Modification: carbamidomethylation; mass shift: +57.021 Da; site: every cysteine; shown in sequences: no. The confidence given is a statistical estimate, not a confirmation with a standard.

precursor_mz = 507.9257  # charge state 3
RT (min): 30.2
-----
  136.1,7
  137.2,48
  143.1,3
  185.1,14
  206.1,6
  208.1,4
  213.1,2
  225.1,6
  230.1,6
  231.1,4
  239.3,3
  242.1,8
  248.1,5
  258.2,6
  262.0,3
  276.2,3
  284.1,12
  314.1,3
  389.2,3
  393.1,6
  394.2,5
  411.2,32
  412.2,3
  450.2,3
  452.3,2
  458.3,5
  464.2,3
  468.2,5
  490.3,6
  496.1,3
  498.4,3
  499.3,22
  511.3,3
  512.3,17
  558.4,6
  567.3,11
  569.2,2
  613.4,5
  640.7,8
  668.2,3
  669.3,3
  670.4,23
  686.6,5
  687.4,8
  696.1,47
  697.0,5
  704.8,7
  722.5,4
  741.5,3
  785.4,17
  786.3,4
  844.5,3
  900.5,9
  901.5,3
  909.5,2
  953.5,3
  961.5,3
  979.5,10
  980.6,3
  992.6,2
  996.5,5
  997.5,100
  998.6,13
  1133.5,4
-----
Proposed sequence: IQFK[+8.0142]PDDGTTPER[+10.0083] (secure, 99%)
Calculated mass: 1520.7590 Da; Mass error: -2.4 ppm; Explained intensity: 65%; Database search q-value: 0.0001; Source protein: Far upstream element-binding protein 1 (FUBP1, Q96AE4); Measured neutral mass: 1520.755 Da; Order not shown by the fragments: none
Marked peaks: 997.5 = y(9); 696.1 = y(12)-H2O++; 411.2 = y(3); 670.4 = y(6); 499.3 = y(9)++; 785.4 = y(7); 512.3 = y(4); 185.1 = y(1); 998.6 = y(9) iso1; 567.3 = y(10)++; 979.5 = y(9)-H2O; 900.5 = y(8); 242.1 = b(2); 640.7 = y(11)++; 704.8 = y(12)++; 225.1 = b(2)-NH3; 206.1 = y(3)++; 613.4 = y(5); 786.3 = y(7) iso1; 1133.5 = y(10); 669.3 = b(12)++; 901.5 = y(8) iso1; 389.2 = b(3); 980.6 = y(9)-H2O iso1; 412.2 = y(3) iso1; 314.1 = y(2); 909.5 = b(8)

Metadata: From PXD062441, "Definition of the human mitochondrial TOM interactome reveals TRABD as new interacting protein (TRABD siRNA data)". Source species: Homo sapiens. Conditions of this sample: strain: HEK293 Flp-In T-REx; material: whole cell lysate; medium: SILAC DMEM high glucose with 10% dialyzed FBS; time: 72 h after siRNA transfection; silac mix: TRABD siRNA versus non-targeting siRNA. Proteolytic enzyme: trypsin. MS2 spectra: HCD, acquired on Orbitrap Ascend. Fragment tolerance: 0.5 m/z.